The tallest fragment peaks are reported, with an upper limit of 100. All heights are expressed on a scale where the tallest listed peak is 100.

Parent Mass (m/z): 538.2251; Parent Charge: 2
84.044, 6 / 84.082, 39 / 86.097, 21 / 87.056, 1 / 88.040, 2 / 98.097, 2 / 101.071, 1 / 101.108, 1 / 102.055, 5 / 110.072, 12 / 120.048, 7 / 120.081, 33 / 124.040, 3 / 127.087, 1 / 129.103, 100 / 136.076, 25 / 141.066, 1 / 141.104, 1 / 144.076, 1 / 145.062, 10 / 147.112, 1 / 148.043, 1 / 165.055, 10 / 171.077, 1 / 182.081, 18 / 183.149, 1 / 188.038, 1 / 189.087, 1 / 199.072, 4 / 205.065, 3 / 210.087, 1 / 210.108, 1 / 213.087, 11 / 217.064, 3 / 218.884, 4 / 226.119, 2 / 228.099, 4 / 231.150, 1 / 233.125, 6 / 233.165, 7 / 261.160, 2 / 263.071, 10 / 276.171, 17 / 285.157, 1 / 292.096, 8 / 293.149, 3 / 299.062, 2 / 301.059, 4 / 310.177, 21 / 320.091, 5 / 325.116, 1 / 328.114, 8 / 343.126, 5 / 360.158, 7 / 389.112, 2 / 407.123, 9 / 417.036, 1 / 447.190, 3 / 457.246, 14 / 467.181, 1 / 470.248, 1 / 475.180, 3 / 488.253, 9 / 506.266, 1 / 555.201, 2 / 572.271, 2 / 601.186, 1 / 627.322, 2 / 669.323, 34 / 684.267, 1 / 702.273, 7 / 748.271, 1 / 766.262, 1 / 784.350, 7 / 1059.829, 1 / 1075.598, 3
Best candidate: SGM(+15.99)DPDFKY
P(correct): 99%
PTMs: oxidation on M3
Molecular formula: C47H66N10O17S
Matched intensity: 50%
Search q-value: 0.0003
Taxon: Homo sapiens
Neutral mass: 1074.436 Da
Residues the ladder does not order: S1-G2
Matched peaks: imm. K-NH3 84.082 | y5 669.323 | imm. F 120.081 | imm. Y 136.076 | y2 310.177 | y1 182.081 | y3 457.246 | b2 145.062 | int PDFK 488.253 | b4 407.123 | b3 292.096 | int DPD 328.114 | y6 784.350 | b7-CH4SO 702.273 | int PDF 360.158 | int GM(+15.99)D 320.091 | b4-CH4SO 343.126 | b3-CH4SO 228.099 | int DPDF 475.180 | y2-NH3 293.149 | b4-H2O 389.112 | y4 572.271 | b6-CH4SO 555.201 | imm. D 88.040 | imm. K 101.108 | b6-H2O 601.186

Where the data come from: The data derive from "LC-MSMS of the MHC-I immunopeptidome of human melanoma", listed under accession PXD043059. Material from Homo sapiens was analysed. The sample: extract: MHC class I immunoprecipitated peptides. No protease was added before measurement. The spectra were recorded on orbitrap.